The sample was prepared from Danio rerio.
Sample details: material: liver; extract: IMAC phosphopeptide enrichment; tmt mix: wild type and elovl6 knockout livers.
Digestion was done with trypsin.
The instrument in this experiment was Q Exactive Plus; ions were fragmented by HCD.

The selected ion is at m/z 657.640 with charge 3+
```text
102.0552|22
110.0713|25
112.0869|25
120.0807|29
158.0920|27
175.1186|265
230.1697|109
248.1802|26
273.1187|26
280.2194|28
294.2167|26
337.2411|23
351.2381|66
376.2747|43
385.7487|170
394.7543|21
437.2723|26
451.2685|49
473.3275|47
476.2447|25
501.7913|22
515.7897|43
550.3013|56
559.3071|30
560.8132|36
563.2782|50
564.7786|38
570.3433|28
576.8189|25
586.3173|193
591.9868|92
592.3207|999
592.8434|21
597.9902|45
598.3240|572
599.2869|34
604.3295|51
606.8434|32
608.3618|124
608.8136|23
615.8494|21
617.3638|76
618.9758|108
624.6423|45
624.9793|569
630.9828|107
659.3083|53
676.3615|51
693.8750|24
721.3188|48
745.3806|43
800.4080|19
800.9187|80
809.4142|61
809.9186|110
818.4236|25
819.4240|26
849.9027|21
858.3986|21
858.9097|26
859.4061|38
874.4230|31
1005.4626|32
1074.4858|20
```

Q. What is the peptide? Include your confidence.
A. (tmt)-K(tmt)NS(ph)MES(ph)ISSVDR
How sure: secure, 99%

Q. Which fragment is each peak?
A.
102.0552 → imm(E)
112.0869 → imm(R-NH3)
158.0920 → y1-NH3+
175.1186 → y1+
230.1697 → whole tag
273.1187 → y2-NH3+
294.2167 → b1++
351.2381 → b2++
385.7487 → b3-H3PO4++
451.2685 → b4-H3PO4++
476.2447 → y4+
515.7897 → b5-H3PO4++
563.2782 → y5+
564.7786 → b5++
599.2869 → b6-H3PO4++
624.9793 → prec-H3PO4+++
676.3615 → y6+
745.3806 → y7-H3PO4+
849.9027 → b11-H3PO4++
874.4230 → y8-H3PO4+
1005.4626 → y9-H3PO4+

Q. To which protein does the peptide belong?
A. Protein scribble homolog (scrib, Q4H4B6), residues 1219 to 1230.

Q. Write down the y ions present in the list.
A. y1, y4, y5 and y6.